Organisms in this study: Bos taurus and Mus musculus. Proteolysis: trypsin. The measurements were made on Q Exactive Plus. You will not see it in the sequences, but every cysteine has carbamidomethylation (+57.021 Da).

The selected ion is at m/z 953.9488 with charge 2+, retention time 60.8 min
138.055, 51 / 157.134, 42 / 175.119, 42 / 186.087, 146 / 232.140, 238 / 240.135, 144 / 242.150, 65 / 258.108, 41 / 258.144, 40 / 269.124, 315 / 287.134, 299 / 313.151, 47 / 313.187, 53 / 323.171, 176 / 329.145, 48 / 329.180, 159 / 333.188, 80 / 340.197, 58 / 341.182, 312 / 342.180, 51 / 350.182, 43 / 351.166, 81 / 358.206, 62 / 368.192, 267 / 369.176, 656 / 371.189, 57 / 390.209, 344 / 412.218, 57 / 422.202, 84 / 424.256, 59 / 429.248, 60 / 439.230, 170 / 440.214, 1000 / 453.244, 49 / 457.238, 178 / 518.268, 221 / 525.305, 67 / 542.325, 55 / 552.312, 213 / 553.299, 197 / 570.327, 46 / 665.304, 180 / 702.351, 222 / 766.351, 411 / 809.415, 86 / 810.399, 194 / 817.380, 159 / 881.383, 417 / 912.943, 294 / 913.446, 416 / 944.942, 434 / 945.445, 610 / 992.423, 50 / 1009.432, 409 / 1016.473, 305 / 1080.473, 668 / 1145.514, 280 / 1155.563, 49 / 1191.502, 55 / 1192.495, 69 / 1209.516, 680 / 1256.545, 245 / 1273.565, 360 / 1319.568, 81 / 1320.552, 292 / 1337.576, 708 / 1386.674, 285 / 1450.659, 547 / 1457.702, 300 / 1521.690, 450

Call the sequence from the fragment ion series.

The precursor sits at m/z 953.9488 with charge 2+, so the neutral mass is 1905.883 Da.

y ions in order from the C-terminus, measured from water plus a proton (19.018):
y1 175.119: +156.101 = R
y2 232.140: +57.021 = G
y3 333.188: +101.048 = T
y4 390.209: +57.021 = G
y5 518.268: +128.059 = Q
y6 665.304: +147.036 = M(+15.99)
y7 766.351: +101.047 = T
y8 881.383: +115.032 = D
y9 1009.432: +128.049 = Q
y10 1080.473: +71.041 = A
y11 1209.516: +129.043 = E
y12 1337.576: +128.060 = Q
y13 1450.659: +113.083 = L/I
y14 1521.690: +71.031 = A
MH+ exceeds the last y ion by 385.20, corresponding to an unassigned stretch

With a proton (1.007) as the starting point, the b ladder from the N-terminus reads:
b2 186.087: +185.080 = tentatively A + N, or G + Q, order unknown
b3 287.134: +101.047 = T
b5 457.238: +170.104 = tentatively A + V, or G + L/I, order unknown
b6 570.327: +113.089 = L/I

Between the cleavages of b 287.134 and y 1521.690, by the precursor mass: 99.07 = V

From these steps alone: [185.080]TVALQEAQDTM[Oxidation]QGTGR. Any L could be I.

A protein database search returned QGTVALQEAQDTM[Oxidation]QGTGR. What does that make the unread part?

185.080 Da is QG, whose residues add up to 185.080.
Total: 1905.885 Da calculated, 1905.883 Da from the precursor.

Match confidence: very high, 99%
Peak identities: 175.119 (y1), 232.140 (y2), 333.188 (y3), 390.209 (y4), 518.268 (y5), 665.304 (y6), 766.351 (y7), 881.383 (y8), 1009.432 (y9), 1080.473 (y10), 1209.516 (y11), 1337.576 (y12), 1450.659 (y13), 1521.690 (y14), 186.087 (b2), 287.134 (b3), 457.238 (b5), 570.327 (b6), 702.351 (y7-CH4SO), 817.380 (y8-CH4SO), 1016.473 (y10-CH4SO), 1145.514 (y11-CH4SO), 1191.502 (y11-H2O), 1192.495 (y11-NH3), 1319.568 (y12-H2O), 1320.552 (y12-NH3), 1457.702 (y14-CH4SO), 269.124 (b3-H2O), 368.192 (b4-H2O), 369.176 (b4-NH3), 439.230 (b5-H2O), 440.214 (b5-NH3), 552.312 (b6-H2O), 553.299 (b6-NH3), 809.415 (b8-H2O), 810.399 (b8-NH3), 429.248 (a5), 944.942 (precursor-H2O²⁺), 945.445 (precursor-NH3²⁺), 240.135 (GTV-H2O internal), 242.150 (LQ internal), 258.108 (QE internal), 258.144 (GTV internal), 313.187 (ALQ internal), 329.145 (QEA internal), 329.180 (GTVA internal)